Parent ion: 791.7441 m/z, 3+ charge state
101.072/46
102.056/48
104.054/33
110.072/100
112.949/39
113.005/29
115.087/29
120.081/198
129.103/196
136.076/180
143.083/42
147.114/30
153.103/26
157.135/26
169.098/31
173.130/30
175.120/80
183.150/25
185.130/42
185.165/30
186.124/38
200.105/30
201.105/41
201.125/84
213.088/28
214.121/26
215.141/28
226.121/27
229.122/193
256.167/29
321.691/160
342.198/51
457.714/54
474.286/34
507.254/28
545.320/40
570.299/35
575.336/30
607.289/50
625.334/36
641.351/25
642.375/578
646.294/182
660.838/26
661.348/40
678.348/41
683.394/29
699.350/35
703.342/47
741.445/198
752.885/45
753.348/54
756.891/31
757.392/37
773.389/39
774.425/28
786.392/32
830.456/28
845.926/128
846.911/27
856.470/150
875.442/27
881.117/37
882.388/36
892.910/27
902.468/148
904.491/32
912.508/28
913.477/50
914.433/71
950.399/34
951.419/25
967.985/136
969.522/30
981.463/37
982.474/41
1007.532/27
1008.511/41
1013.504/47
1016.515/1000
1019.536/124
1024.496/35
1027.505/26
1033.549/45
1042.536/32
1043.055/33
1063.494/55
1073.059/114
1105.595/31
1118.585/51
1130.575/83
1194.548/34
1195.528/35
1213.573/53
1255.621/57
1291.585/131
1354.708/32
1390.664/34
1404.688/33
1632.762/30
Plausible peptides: {"LDLPMIWRDDVYDVPAWLR": "99%"}
Modifications: none | Theoretical neutral mass: 2372.1987 Da | Matched intensity: 52% | Bond coverage: 15 of 18 | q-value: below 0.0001 | Protein's organism: Nitratidesulfovibrio vulgaris | Precursor neutral mass: 2372.210 Da
Peak assignments: {"y16++": 1016.515, "y5": 642.375, "y6": 741.445, "b2": 229.122, "imm. Y": 136.076, "y5++": 321.691, "y7": 856.470, "y14++": 902.468, "y15++": 967.985, "y13++": 845.926, "y8": 1019.536, "y17++": 1073.059, "a2": 201.125, "y18++": 1130.575, "y1": 175.120, "b10": 1255.621, "y12++": 752.885, "y4": 545.320, "b5": 570.299, "y3": 474.286, "imm. M": 104.054, "internal PA": 169.098, "b13": 1632.762}

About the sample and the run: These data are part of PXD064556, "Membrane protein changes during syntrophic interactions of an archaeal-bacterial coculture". Species in the dataset: Nitratidesulfovibrio vulgaris str. Hildenborough and Methanococcus maripaludis S2. Experimental condition: material: whole cells; medium: CCMA medium, anaerobic, 37 °C; time: stationary phase. Enzyme: trypsin. These are HCD spectra acquired on Orbitrap Exploris 480.